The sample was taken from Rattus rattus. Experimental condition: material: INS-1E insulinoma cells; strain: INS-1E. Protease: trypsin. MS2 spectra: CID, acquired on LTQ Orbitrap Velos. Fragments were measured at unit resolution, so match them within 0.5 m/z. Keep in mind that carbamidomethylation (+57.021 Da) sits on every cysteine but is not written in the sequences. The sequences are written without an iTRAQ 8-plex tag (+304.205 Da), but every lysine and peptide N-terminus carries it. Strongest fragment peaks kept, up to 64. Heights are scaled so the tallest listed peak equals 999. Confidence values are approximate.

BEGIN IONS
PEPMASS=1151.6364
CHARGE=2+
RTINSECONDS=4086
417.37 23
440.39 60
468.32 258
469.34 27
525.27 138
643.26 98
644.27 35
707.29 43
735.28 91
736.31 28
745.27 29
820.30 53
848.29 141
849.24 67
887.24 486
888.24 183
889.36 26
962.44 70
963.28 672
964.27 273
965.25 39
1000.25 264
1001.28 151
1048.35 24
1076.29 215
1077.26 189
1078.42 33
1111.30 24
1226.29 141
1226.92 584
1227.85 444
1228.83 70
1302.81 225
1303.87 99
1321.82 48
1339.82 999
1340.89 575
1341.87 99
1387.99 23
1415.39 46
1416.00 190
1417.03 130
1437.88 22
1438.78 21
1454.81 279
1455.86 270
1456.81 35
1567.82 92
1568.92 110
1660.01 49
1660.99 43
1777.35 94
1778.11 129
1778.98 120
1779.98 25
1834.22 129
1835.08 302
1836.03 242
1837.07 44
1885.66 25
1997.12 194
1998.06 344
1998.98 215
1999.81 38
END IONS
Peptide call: YGPLLDLPELPFPELER
Estimated probability: 99%
Molecular formula: C102[13C]7H168N23[15N]O30 | Calculated monoisotopic mass: 2301.2563 Da | Precursor mass error: +0.8 ppm | Share of listed intensity explained: 74% | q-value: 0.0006 | Precursor neutral mass: 2301.258 Da
What each peak is: 1339.82 [y11]; 963.28 [b6]; 1226.92 [y10]; 1340.89 [y11 iso1]; 887.24 [y7]; 1227.85 [y10 iso1]; 1835.08 [y16]; 1454.81 [y12]; 964.27 [b6 iso1]; 1455.86 [y12 iso1]; 468.32 [b1]; 1836.03 [y16 iso1]; 1302.81 [b9]; 1416.00 [b10]; 888.24 [y7 iso1]; 848.29 [b5]; 525.27 [b2]; 1417.03 [b10 iso1]; 1778.11 [y15]; 1778.98 [y15 iso1]; 1568.92 [y13 iso1]; 1303.87 [b9 iso1]; 643.26 [y5]; 1567.82 [y13]; 735.28 [b4]; 849.24 [b5 iso1]; 440.39 [a1]; 1660.01 [b12]; 1321.82 [y11-H2O]; 1660.99 [b12 iso1]; 707.29 [a4]; 644.27 [y5 iso1]; 736.31 [b4 iso1]; 469.34 [b1 iso1]; 417.37 [y3]; 1437.88 [y12-NH3]; 1438.78 [y12-NH3 iso1]